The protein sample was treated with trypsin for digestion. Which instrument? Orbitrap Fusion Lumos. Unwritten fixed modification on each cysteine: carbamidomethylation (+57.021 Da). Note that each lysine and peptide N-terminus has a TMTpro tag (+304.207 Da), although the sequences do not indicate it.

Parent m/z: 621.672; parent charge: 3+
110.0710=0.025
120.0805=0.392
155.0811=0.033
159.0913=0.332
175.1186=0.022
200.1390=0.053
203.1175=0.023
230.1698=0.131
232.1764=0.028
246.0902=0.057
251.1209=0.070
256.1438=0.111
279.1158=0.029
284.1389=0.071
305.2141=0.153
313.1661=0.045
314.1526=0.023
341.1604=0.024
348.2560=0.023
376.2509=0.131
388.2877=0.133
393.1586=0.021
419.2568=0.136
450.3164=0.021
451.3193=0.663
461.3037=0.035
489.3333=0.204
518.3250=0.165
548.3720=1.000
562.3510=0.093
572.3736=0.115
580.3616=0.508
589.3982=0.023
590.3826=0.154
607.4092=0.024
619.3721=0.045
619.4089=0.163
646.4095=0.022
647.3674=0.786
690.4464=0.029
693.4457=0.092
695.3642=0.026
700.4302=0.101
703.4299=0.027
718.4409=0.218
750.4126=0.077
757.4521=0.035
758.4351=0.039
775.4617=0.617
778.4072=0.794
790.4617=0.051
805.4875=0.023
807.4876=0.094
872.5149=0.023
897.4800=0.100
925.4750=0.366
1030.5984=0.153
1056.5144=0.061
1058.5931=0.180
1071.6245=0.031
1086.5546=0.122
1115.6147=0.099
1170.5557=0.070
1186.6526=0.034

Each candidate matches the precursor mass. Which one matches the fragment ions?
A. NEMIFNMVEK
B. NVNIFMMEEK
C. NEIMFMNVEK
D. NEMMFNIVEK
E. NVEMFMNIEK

E fits best. b and y ions matched in the spectrum: 3 for A, 4 for B, 3 for C, 3 for D and 11 for E.

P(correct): 0.99
Labelled peaks: [(120.08, "imm. F"), (246.09, "internal MN"), (251.12, "internal MF-CO"), (279.12, "internal MF"), (305.21, "cleaved tag"), (393.16, "internal FMN"), (419.26, "b(1)"), (451.32, "y(1)"), (518.33, "b(2)"), (562.35, "y(2)-H2O"), (580.36, "y(2)"), (619.37, "a(3)"), (647.37, "b(3)"), (693.45, "y(3)"), (750.41, "a(4)"), (778.41, "b(4)"), (790.46, "y(4)-NH3"), (807.49, "y(4)"), (897.48, "a(5)"), (925.48, "b(5)"), (1056.51, "b(6)"), (1170.56, "b(7)")]
Probably mixed in: ALTQGPWWAPK (3+), giving b(2) 489.33, y(2) 548.37, b(3) 590.38, y(3) 619.41, b(4) 718.44, b(5) 775.46, y(4) 805.49, b(6) 872.51, b(7) 1058.59